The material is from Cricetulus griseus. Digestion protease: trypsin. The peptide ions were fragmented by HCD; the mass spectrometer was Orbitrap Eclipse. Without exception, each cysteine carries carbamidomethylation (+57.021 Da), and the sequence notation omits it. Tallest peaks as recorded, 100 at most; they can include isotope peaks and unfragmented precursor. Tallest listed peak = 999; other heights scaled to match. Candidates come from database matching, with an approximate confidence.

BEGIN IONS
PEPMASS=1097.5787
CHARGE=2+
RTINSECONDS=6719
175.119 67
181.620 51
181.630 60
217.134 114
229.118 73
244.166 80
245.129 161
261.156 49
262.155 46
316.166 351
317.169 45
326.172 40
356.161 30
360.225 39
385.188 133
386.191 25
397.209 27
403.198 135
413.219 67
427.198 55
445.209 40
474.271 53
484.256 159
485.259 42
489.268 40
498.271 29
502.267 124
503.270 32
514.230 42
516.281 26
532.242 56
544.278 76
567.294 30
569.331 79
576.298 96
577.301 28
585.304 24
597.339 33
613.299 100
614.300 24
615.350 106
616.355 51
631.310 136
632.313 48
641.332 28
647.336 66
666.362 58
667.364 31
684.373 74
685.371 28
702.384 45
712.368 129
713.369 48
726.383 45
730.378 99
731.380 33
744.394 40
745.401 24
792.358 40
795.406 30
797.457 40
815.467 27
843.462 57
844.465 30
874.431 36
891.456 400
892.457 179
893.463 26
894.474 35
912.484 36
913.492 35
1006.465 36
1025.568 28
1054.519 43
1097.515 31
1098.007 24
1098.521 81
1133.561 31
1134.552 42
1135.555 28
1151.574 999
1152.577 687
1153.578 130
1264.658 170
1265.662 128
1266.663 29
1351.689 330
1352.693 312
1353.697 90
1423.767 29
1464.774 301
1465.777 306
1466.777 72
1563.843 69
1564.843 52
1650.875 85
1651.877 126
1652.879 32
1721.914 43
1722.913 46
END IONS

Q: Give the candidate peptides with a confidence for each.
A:
* VEPFASVISLPYPFASEVNK 99%

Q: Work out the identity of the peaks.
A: 261.156 y2, 360.225 y3, 489.268 y4, 576.298 y5, 647.336 y6, 891.456 y8, 1054.519 y9, 1151.574 y10, 1264.658 y11, 1351.689 y12, 1464.774 y13, 1563.843 y14, 1650.875 y15, 1721.914 y16, 229.118 b2, 326.172 b3, 544.278 b5, 631.310 b6, 730.378 b7, 843.462 b8, 874.431 y8-NH3, 1133.561 y10-H2O, 1134.552 y10-NH3, 613.299 b6-H2O, 712.368 b7-H2O, 912.484 b9-H2O, 1025.568 b10-H2O, 516.281 a5, 702.384 a7, 815.467 a8, 217.134 int. PF-CO, 245.129 int. PF, 316.166 int. PFA, 403.198 int. PFAS, 445.209 int. EPFA, 502.267 int. PFASV, 532.242 int. PFASE, 615.350 int. PFASVI, 317.169 int. PFA 13C, 503.270 int. PFASV 13C, 577.301 y5 13C, 614.300 b6-H2O 13C, 616.355 int. PFASVI 13C, 632.313 b6 13C, 713.369 b7-H2O 13C, 731.380 b7 13C, 844.465 b8 13C, 892.457 y8 13C, 893.463 y8 13C2, 913.492 b9-H2O 13C, 1135.555 y10-NH3 13C, 1152.577 y10 13C, 1153.578 y10 13C2, 1265.662 y11 13C, 1266.663 y11 13C2, 1352.693 y12 13C, 1353.697 y12 13C2, 1465.777 y13 13C, 1466.777 y13 13C2, 1564.843 y14 13C, 1651.877 y15 13C, 1652.879 y15 13C2, 1722.913 y16 13C